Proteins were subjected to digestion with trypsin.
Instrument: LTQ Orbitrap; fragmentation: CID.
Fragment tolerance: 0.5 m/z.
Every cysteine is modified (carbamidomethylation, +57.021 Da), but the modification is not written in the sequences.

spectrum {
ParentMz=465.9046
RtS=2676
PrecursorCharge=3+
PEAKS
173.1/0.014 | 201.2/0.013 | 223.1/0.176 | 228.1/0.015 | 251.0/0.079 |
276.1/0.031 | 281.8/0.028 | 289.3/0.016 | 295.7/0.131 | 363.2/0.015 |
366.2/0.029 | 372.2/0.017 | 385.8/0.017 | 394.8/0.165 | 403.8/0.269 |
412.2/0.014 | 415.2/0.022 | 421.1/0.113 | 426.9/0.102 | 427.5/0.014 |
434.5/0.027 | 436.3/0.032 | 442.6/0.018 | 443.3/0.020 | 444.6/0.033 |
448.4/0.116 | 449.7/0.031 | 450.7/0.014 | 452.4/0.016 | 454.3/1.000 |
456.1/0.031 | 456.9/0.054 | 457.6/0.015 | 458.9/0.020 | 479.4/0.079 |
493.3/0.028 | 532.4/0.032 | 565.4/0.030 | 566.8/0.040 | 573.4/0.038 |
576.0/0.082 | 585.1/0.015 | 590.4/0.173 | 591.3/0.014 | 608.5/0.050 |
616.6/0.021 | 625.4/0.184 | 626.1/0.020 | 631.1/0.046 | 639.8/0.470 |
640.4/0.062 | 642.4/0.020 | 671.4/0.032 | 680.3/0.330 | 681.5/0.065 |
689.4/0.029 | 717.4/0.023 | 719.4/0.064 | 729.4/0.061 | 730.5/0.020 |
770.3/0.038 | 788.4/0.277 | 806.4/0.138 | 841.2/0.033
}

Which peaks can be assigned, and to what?
493.3 = y4, 608.5 = y5 +D, 806.4 = y7 +PT, 403.8 = y7^2, 590.4 = b5, 295.7 = b5^2, 639.8 = b11^2, 426.9 = b11^3, 625.4 = y11-18^2, 573.4 = b5-17, 394.8 = b7^2 or y7-18^2, 576.0 = b10^2 or y10-18^2, 788.4 = b7 or y7-18, 591.3 = b5 iso1

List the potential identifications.
KVSFQPTDCSKV
P(correct): 99%

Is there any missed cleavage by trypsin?
Count: 2. Location: after K1 and K11.

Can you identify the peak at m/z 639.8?
That's b11^2 at m/z 639.8, in other words the first 11 residues (KVSFQPTDCSK), charge 2+.

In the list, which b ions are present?
b5 and b11.